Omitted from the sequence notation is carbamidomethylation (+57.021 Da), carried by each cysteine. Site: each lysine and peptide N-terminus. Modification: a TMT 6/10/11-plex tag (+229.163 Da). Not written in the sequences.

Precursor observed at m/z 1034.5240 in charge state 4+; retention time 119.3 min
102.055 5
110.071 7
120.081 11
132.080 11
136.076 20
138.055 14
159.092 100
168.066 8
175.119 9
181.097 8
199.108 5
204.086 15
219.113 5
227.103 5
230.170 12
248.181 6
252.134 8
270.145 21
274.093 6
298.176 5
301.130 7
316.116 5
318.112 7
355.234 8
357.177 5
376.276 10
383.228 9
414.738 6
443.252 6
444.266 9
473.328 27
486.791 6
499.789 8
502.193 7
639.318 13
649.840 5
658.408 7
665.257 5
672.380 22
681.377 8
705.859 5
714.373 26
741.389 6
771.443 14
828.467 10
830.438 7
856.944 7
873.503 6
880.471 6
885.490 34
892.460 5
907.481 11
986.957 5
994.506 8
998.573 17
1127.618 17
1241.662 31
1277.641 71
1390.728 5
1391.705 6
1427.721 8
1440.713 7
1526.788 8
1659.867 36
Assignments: 159.092 -> W immonium | 1277.641 -> y10 | 1659.867 -> y14 | 885.490 -> b7 | 1241.662 -> b10 | 672.380 -> b4 | 270.145 -> internal PTA | 998.573 -> b8 | 1127.618 -> b9 | 771.443 -> b5 | 639.318 -> y10++ | 230.170 -> tag ion | 120.081 -> F immonium | 907.481 -> y7 | 828.467 -> b6 | 383.228 -> internal PTAI | 175.119 -> y1 | 444.266 -> b2 | 994.506 -> y8 | 252.134 -> internal PTA-H2O | 681.377 -> y5 | 1526.788 -> b12 | 1427.721 -> b11 | 181.097 -> internal PT-H2O | 502.193 -> internal WAED | 830.438 -> y14++ | 110.071 -> H immonium | 318.112 -> internal DMA | 301.130 -> internal NW | 298.176 -> internal VPT | 316.116 -> internal AED | 219.113 -> internal AF | 199.108 -> internal PT | 357.177 -> internal LEN | 1390.728 -> y11 | 227.103 -> internal PE | 102.055 -> E immonium
Putative IDs: {"VDLDVGGLENWVWAEDMAFVPTAIPWSPEHQIQR": 0.99}
Modifications: only the fixed ones; Formula: C187[13C]4H281N46[15N]O54S; Precursor error: +3.8 ppm; Precursor neutral mass: 4134.067 Da; Order not fixed by the main ion series: V1-D2, L3-D4, W13-V20, P21-A23, P25-W26, P28-E29, H30-Q33

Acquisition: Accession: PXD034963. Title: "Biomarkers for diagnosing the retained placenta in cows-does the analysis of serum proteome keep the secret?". The sample under study is from Bos taurus. Experimental condition: material: serum; time: 12-24 h after calving; mixed groups: retained placenta and physiologic puerperium samples plus pooled internal standard. The sample was digested using trypsin. The instrument used was Q Exactive.